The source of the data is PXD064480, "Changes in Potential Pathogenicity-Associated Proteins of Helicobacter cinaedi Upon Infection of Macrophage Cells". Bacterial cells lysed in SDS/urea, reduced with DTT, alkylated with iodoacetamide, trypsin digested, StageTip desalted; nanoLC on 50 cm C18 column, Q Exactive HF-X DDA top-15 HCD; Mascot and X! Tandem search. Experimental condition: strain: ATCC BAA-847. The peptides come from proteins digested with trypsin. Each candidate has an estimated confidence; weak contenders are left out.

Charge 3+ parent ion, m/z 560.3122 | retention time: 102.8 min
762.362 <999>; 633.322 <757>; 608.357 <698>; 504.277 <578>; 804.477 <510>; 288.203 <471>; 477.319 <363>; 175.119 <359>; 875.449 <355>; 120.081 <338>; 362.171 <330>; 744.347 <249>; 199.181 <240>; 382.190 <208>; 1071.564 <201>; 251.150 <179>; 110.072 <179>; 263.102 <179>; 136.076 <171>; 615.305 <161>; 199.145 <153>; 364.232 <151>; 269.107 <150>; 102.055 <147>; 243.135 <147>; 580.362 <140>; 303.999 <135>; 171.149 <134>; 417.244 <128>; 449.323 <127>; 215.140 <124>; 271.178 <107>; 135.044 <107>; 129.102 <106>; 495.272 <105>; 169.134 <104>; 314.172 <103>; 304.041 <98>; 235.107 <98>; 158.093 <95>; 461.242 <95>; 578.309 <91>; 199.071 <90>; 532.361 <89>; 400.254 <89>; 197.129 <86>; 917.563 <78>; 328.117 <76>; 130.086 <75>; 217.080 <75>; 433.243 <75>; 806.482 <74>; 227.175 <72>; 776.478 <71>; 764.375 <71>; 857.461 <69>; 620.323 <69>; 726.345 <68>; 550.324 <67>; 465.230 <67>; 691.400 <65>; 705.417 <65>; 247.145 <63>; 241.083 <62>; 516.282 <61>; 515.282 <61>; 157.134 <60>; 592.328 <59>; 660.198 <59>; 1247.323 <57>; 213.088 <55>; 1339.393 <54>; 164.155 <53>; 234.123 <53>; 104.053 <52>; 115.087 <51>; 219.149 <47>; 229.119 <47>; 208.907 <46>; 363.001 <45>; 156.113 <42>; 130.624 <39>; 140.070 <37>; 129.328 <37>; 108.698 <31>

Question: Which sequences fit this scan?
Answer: IILHMPVIEESELR (almost certain)

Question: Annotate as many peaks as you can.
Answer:
102.055 immonium E
104.053 immonium M
110.072 immonium H
158.093 y1-NH3
169.134 int. PV-CO
175.119 y1
197.129 int. PV
199.071 int. ES-H2O
199.181 a2
215.140 int. IE-CO
217.080 int. ES
227.175 b2
243.135 int. IE
251.150 int. LH
269.107 int. HM
271.178 y2-NH3
288.203 y2
364.232 int. ILH
382.190 int. LHM
417.244 y3
449.323 a4
465.230 int. HMPV
477.319 b4
495.272 int. ILHM
504.277 y4
580.362 a5
608.357 b5
615.305 y5-H2O
633.322 y5
705.417 b6
744.347 y6-H2O
762.362 y6
804.477 b7
875.449 y7
917.563 b8
1071.564 y9

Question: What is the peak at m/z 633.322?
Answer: The annotation at m/z 633.322 is y5, which stands for the last 5 residues (ESELR), charge 1+.

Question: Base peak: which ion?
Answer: m/z 762.362, ion y6, the last 6 residues (EESELR), charge 1+.

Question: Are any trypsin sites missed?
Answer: Missed sites: 0.

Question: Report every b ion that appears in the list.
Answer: b2, b4, b5, b6, b7 and b8.